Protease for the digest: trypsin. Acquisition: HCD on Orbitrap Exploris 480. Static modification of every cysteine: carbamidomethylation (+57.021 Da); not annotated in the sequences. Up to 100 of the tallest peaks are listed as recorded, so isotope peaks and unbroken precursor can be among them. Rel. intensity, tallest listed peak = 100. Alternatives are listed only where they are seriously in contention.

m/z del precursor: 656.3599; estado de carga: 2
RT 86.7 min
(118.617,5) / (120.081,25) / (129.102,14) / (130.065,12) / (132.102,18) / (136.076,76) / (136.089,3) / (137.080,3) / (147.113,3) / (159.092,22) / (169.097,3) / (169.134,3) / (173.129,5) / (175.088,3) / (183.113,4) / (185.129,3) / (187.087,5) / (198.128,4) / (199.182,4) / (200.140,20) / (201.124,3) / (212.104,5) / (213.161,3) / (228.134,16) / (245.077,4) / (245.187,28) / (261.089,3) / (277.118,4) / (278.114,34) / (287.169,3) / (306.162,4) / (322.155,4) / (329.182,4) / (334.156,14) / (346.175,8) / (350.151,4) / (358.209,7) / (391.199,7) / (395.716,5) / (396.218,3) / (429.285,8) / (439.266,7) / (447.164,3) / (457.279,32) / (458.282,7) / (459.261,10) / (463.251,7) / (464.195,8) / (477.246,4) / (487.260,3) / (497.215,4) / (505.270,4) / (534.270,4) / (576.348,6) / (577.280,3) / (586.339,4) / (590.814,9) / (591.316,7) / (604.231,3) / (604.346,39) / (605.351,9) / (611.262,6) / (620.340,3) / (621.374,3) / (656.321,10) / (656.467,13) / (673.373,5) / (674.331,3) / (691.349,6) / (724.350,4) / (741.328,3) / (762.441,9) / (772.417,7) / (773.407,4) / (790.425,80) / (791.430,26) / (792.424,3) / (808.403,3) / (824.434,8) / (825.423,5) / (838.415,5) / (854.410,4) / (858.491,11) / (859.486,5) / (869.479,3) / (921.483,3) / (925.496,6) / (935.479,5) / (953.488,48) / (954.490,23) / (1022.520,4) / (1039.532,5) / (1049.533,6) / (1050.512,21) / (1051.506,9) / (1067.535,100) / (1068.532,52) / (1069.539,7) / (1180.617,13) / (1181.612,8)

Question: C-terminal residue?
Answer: L/I, leucine or isoleucine.

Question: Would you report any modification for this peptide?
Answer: None to report.

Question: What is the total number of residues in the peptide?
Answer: The peptide is 11 residues long.

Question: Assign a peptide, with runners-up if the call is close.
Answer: KGTAVFWYNLL (0.99)

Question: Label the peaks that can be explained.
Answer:
ion	m/z
F immonium	120.081
y1	132.102
Y immonium	136.076
Y immonium isotope	137.080
W immonium	159.092
b2-NH3	169.097
int(NL-CO)	200.140
int(NL)	228.134
y2	245.187
int(YN)	278.114
b3	287.169
int(FW-CO)	306.162
int(WY-CO)	322.155
int(GTAV)	329.182
int(FW)	334.156
int(WY)	350.151
b4	358.209
int(YNL)	391.199
b7++	395.716
b7++ isotope	396.218
a5	429.285
b5-H2O	439.266
b5	457.279
b5 isotope	458.282
int(WYN)	464.195
b8++	477.246
int(FWY)	497.215
y4-NH3	505.270
b9++	534.270
a6	576.348
int(WYNL)	577.280
b6-H2O	586.339
b10++	590.814
b10++ isotope	591.316
b6	604.346
b6 isotope	605.351
int(FWYN)	611.262
y5-NH3	691.349
b7-H2O	772.417
b7-NH3	773.407
b7	790.425
b7 isotope	791.430
y6-NH3	838.415
a8	925.496
b8-H2O	935.479
b8	953.488
b8 isotope	954.490
a9	1039.532
b9-H2O	1049.533
b9-NH3	1050.512
b9-NH3 isotope	1051.506
b9	1067.535
b9 isotope	1068.532
b9 2nd isotope	1069.539
b10	1180.617
b10 isotope	1181.612

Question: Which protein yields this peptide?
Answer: Prolyl 4-hydroxylase subunit alpha-2 (P4ha2, Q60716), residues 482 to 492.